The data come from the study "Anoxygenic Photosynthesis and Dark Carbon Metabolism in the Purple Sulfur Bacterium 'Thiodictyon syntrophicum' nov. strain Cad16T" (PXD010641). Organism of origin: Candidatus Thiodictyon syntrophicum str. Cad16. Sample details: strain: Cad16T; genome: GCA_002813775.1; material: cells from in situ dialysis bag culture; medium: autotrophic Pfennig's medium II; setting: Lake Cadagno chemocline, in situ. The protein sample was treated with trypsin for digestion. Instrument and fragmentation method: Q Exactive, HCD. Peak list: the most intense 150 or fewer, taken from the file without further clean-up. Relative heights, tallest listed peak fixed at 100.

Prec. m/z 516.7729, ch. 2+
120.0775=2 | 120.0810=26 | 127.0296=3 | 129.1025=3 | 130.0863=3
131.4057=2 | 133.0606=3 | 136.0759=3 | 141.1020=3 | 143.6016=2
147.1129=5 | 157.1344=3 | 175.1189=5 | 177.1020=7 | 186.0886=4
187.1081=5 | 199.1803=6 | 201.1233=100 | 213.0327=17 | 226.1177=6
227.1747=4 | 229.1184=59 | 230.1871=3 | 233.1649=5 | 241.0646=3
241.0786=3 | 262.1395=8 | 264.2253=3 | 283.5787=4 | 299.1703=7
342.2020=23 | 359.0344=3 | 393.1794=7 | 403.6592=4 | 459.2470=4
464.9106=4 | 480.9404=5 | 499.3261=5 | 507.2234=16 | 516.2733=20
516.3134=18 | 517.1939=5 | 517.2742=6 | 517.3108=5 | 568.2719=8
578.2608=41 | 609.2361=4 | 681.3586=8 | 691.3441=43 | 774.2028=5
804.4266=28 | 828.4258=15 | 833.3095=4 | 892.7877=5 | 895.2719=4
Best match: DLLLANMDK
Conf.: 99%
Mods: none
Molecular formula: C44H77N11O15S
Theoretical neutral mass: 1031.5321 Da
Precursor mass error: -0.9 ppm
Matched intensity: 59%
Backbone bonds with an ion: 7 of 8
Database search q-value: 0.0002
Source protein: ATP-dependent zinc metalloprotease FtsH (hflB, A0A2K8UGN2)
Residues: 567-575
Observed mass: 1031.531 Da
Order not shown by the fragments: D1-L2
Marked peaks:
y1: 147.1129
y2: 262.1395
y3: 393.1794
y4: 507.2234
y5: 578.2608
y6: 691.3441
y7: 804.4266
b2: 229.1184
b3: 342.2020
y1-H2O: 129.1025
y1-NH3: 130.0863
a2: 201.1233
int. AN: 186.0886
int. LL-CO: 199.1803
int. LL: 227.1747
int. LAN: 299.1703